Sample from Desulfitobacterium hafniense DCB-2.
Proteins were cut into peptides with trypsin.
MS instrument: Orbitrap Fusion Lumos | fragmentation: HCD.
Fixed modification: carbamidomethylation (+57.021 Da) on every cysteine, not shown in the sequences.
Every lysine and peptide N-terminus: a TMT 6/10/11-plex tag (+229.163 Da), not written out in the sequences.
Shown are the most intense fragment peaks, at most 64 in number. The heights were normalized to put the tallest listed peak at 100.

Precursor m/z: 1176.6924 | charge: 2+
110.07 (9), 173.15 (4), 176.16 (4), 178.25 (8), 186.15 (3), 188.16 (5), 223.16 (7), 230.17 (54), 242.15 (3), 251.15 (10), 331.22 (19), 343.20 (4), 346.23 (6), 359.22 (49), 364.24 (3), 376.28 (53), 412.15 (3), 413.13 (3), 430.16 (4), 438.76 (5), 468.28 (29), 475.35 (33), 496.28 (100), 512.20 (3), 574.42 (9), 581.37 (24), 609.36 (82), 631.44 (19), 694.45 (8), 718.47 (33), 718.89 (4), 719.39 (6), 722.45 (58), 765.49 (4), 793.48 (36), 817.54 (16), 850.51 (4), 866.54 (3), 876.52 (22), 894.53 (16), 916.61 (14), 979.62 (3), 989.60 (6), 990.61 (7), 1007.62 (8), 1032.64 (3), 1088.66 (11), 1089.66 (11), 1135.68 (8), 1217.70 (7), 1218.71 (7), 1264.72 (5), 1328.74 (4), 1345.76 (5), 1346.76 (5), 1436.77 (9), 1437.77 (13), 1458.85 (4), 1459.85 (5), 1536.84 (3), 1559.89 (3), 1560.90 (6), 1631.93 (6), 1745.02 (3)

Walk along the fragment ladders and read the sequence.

The precursor ion (m/z 1176.6924, charge 2+) has a neutral mass of 2351.370 Da.

y series, reading in from the C-terminus, initial value water plus a proton (19.018):
y1 376.28: +357.26 = K(+229.16)
y2 475.35: +99.07 = V
y3 574.42: +99.07 = V
y4 631.44: +57.02 = G
y5 718.47: +87.03 = S
y6 817.54: +99.07 = V
y7 916.61: +99.07 = V
y9 1088.66: +172.05 = possibly D + G (order not shown)
y10 1217.70: +129.04 = E
y11 1345.76: +128.06 = Q
y12 1458.85: +113.09 = L/I
y13 1559.89: +101.04 = T
MH+ - last y ion: 792.49 = an open gap

Stepping through the b ions from the N-terminus, beginning from a proton (1.007):
b1 359.22: +358.21 = E with the terminal +229.16
b2 496.28: +137.06 = H
b3 609.36: +113.08 = L/I
b4 722.45: +113.09 = L/I
b5 793.48: +71.03 = A
b6 894.53: +101.05 = T
b7 1007.62: +113.09 = L/I
b8 1135.68: +128.06 = Q
b9 1264.72: +129.04 = E
b11 1436.77: +172.05 = possibly D + G (order not shown)

So far the sequence reads EHLLATLQE[172.05 Da]VVSGVVK, with masses in place of the unread parts. Mass does not tell L from I, so L stands for either.

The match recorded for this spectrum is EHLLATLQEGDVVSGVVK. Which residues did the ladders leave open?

GD accounts for the 172.05 gap (calc. 172.048).
Whole peptide: calculated 2351.347 Da, measured 2351.370.

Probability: 0.99
Assigned peaks: 110.07 = immonium H; 223.16 = int HL-CO; 230.17 = whole tag; 242.15 = int LQ; 251.15 = int HL; 331.22 = a1; 343.20 = int TLQ; 359.22 = b1; 364.24 = int HLL; 376.28 = y1; 430.16 = int QEGD; 468.28 = a2; 475.35 = y2; 496.28 = b2; 574.42 = y3; 581.37 = a3; 609.36 = b3; 631.44 = y4; 694.45 = a4; 718.47 = y5; 718.89 = b11++; 719.39 = b11++ isotope; 722.45 = b4; 765.49 = a5; 793.48 = b5; 817.54 = y6; 866.54 = a6; 876.52 = b6-H2O; 894.53 = b6; 916.61 = y7; 979.62 = a7; 989.60 = b7-H2O; 1007.62 = b7; 1088.66 = y9; 1089.66 = y9 isotope; 1135.68 = b8; 1217.70 = y10; 1218.71 = y10 isotope; 1264.72 = b9; 1328.74 = y11-NH3; 1345.76 = y11; 1346.76 = y11 isotope; 1436.77 = b11; 1437.77 = b11 isotope; 1458.85 = y12; 1459.85 = y12 isotope; 1559.89 = y13; 1560.90 = y13 isotope